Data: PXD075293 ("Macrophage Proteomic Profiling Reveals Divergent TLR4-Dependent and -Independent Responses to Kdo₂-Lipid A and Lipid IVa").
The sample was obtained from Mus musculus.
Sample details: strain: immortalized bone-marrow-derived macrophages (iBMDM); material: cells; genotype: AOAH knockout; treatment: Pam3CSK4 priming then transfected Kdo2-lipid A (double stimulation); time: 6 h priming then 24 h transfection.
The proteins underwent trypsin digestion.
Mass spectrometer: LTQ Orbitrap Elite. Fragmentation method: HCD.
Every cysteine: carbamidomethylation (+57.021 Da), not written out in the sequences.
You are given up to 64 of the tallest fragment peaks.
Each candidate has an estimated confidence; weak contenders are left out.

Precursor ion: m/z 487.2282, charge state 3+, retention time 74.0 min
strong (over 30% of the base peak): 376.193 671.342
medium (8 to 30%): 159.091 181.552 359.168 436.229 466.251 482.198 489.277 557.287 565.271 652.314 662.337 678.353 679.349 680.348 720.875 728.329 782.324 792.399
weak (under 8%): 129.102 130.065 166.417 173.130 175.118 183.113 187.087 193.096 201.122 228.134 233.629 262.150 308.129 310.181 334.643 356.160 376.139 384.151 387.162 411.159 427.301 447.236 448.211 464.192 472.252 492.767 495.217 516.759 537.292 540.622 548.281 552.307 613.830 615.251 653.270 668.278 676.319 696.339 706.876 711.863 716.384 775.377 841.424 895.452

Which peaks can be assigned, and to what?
{"y3 +NRF": 436.229, "y4 +E": 565.271, "y5 +L": 678.353, "y6 +N": 792.399, "b4": 411.159, "b5 +A": 482.198, "b6 +W": 668.278, "b6^2": 334.643, "b7 +N": 782.324, "y6-NH3": 775.377, "b5-H2O": 464.192, "imm W": 159.091}

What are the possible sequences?
HGESAWNLENRF
Chance of being right: 99%

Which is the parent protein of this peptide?
Phosphoglycerate mutase 1 (Pgam1, Q9DBJ1), residues 11 to 22.